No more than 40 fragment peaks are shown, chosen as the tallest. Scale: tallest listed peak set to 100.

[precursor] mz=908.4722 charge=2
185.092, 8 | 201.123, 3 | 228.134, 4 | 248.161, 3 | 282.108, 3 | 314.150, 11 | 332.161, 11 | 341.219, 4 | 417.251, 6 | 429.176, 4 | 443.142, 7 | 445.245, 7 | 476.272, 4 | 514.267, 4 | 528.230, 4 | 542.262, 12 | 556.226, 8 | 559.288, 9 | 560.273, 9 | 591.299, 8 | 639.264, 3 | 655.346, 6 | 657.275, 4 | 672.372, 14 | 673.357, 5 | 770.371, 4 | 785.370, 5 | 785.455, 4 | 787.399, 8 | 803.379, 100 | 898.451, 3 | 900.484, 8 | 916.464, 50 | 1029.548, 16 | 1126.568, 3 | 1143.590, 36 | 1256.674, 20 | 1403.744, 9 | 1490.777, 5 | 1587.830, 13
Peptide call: IDPSFLNIIPDDDLTK
P(correct): 99%
Precursor error: -0.2 ppm | Explained intensity: 94% | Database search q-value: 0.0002 | From protein: mRNA-capping enzyme subunit beta (CET1, O13297) | Position in protein: 268-283 | Taxon: Saccharomyces cerevisiae
Peak annotations: [(185.092, "internal PS"), (201.123, "a2"), (228.134, "internal LN"), (248.161, "y2"), (314.150, "internal PSF-H2O"), (332.161, "internal PSF"), (341.219, "internal LNI"), (443.142, "internal PDDD"), (445.245, "internal PSFL"), (476.272, "y4"), (542.262, "b5-H2O"), (556.226, "internal PDDDL"), (559.288, "internal PSFLN"), (560.273, "b5"), (591.299, "y5"), (655.346, "b6-H2O"), (657.275, "internal PDDDLT"), (672.372, "internal PSFLNI"), (673.357, "b6"), (770.371, "b7-NH3"), (785.370, "y7-H2O"), (787.399, "b7"), (803.379, "y7"), (898.451, "y8-H2O"), (900.484, "b8"), (916.464, "y8"), (1029.548, "y9"), (1126.568, "y10-NH3"), (1143.590, "y10"), (1256.674, "y11"), (1403.744, "y12"), (1490.777, "y13"), (1587.830, "y14")]

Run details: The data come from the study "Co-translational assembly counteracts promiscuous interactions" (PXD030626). Species of origin: Saccharomyces cerevisiae. Conditions of this sample: material: affinity pull-down eluate. enzyme=trypsin. Instrument of acquisition: Orbitrap Fusion Lumos. These are deconvoluted peaks, so an ion of higher charge, the precursor included, can appear at its 1+ m/z.